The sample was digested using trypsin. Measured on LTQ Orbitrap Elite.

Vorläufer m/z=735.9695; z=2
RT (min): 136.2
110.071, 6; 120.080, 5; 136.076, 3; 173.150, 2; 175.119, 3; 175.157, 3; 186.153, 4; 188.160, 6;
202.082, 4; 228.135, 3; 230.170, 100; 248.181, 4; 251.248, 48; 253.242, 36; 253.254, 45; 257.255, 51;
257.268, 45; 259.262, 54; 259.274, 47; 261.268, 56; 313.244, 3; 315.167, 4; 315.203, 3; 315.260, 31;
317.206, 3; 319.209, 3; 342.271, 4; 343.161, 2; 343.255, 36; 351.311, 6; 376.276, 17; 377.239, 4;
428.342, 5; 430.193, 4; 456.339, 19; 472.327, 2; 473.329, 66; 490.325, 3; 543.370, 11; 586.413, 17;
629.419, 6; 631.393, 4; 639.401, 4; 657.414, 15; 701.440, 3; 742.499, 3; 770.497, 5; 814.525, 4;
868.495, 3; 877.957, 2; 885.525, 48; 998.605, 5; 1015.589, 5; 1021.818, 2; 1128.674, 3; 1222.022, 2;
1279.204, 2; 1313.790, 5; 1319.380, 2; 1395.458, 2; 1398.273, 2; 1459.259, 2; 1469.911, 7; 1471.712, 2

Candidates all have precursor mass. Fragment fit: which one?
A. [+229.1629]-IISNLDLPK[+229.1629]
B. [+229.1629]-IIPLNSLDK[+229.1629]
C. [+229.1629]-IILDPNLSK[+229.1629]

[+229.1629]-IISNLDLPK[+229.1629], labeled A. b and y ion matches: 13 for A, 5 for B and 5 for C.

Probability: 0.99
Fragment ions: 230.170 tag ion, 315.167 int(ISN), 315.260 a1, 343.161 int(NLD), 343.255 b1, 376.276 y1, 428.342 a2, 430.193 int(SNLD), 456.339 b2, 473.329 y2, 543.370 b3, 586.413 y3, 629.419 a4, 639.401 b4-H2O, 657.414 b4, 701.440 y4, 742.499 a5, 770.497 b5, 814.525 y5, 868.495 b6-NH3, 885.525 b6, 998.605 b7, 1128.674 y8